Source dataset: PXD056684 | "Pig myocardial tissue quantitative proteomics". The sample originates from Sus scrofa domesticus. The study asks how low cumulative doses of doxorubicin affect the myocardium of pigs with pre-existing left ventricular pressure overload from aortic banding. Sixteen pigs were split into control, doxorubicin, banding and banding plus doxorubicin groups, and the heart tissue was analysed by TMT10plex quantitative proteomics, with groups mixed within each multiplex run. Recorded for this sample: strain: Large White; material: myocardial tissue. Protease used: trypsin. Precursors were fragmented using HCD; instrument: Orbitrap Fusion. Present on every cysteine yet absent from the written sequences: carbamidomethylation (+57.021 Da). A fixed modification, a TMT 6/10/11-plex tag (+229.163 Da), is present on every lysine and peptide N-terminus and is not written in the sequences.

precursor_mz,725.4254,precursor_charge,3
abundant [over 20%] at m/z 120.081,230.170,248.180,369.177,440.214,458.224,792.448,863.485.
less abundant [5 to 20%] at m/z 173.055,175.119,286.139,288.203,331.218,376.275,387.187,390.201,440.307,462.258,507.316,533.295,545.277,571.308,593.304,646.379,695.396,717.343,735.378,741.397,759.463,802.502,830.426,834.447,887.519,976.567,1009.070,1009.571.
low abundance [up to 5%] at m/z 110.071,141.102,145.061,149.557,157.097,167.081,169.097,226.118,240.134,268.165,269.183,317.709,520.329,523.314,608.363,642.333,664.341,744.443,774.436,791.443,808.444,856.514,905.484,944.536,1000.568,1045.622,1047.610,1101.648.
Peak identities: y1 at 175.119, whole tag at 230.170, y2 at 288.203, b1 at 331.218, b2 at 462.258, y7^2+ at 523.314, b3 at 533.295, b4 at 646.379, b5 at 759.463, b6 at 887.519, y7 at 1045.622
Match: TMAILQIEAEKAELR
Conf.: fairly confident, 90%
Modified residues: only the fixed ones
Elemental formula: C90[13C]8H170N22[15N]2O28S
Mass error: -0.1 ppm
Share of listed intensity explained: 18%
Bond coverage: 9 of 14
Organism: Sus scrofa
Order taken from the database: I7-E8, A9-E13